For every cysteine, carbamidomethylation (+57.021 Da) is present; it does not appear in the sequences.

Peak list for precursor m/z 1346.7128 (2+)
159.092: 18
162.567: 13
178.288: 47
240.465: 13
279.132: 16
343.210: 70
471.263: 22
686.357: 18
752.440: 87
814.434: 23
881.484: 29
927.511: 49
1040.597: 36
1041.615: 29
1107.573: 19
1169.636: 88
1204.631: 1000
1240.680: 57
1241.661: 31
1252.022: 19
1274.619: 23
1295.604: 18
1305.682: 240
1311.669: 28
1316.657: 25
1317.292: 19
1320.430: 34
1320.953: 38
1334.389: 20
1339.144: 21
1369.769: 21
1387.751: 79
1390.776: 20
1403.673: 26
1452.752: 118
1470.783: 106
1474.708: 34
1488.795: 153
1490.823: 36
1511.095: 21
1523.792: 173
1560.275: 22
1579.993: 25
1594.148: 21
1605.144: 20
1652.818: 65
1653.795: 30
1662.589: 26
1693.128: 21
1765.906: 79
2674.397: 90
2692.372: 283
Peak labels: 343.210: y3, 471.263: y4, 752.440: y7, 814.434: b8, 881.484: y8, 927.511: b9, 1040.597: b10, 1107.573: y10, 1169.636: b11, 1204.631: y11, 1240.680: b12, 1305.682: y12, 1387.751: b13, 1452.752: y13, 1470.783: b14-H2O, 1488.795: b14, 1523.792: y14, 1652.818: y15, 1765.906: y16
Call: LLVGSTDQLLEAFTPPEEPALQPAR (0.99)
Modified residues: none
Elemental formula: C121H194N30O39
Calculated mass: 2691.4119 Da
Species: Mus musculus
Observed mass: 2691.411 Da

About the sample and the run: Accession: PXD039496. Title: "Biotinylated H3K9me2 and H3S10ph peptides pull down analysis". Material from Mus musculus was analysed. Experimental condition: strain: EGFP-SSC cell line; material: spermatogonial stem cell lysate; treatment: H3K9me2 peptide bait; time: 48 h differentiation co-culture; extract: biotin-streptavidin peptide pull-down, on-bead digest. Cleaved with trypsin. Instrument of acquisition: Orbitrap Fusion Lumos. Fragment peaks have been charge-reduced to 1+ wherever their charge could be determined.